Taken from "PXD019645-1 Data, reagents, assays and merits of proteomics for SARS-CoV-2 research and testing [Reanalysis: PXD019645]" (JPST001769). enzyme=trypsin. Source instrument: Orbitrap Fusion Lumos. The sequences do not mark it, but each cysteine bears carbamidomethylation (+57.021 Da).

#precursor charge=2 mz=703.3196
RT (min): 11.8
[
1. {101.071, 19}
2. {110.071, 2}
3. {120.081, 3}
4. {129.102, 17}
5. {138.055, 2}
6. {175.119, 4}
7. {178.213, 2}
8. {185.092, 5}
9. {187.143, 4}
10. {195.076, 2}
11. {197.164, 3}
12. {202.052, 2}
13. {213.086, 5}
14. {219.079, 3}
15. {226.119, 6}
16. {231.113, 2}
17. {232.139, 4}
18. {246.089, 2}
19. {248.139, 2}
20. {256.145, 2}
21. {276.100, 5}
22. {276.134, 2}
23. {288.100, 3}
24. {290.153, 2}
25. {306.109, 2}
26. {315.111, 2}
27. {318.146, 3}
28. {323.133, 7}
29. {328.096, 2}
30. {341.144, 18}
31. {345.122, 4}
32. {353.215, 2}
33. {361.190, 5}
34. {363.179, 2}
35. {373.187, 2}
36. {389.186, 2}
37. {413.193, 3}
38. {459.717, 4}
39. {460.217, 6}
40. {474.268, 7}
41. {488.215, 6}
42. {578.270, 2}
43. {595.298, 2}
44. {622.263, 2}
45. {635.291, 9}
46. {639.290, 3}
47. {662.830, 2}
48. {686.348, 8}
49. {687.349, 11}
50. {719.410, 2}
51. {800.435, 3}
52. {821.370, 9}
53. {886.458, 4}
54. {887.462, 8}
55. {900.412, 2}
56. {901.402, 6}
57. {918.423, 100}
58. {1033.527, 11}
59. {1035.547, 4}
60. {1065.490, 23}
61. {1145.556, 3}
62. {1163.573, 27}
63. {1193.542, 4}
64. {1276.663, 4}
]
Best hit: DPQFPWGSQGMR (prob. 0.99)
Mods: none
Matched intensity: 59%
Cleavages seen: 8 of 11
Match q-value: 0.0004
Order not fixed by the main ion series: D1-P2, S8-Q9, G10-M11
Peak annotations: 101.071 imm(Q), 120.081 imm(F), 175.119 y1, 185.092 a2, 195.076 b2-H2O, 213.086 b2, 226.119 internal PQ, 248.139 internal QF-CO, 276.134 internal QF, 318.146 y6^2, 323.133 b3-H2O, 341.144 b3, 363.179 y3, 373.187 internal PQF, 459.717 y8^2, 460.217 a4, 488.215 b4, 578.270 y5, 635.291 y6, 821.370 y7, 900.412 y8-H2O, 901.402 y8-NH3, 918.423 y8, 1065.490 y9, 1193.542 y10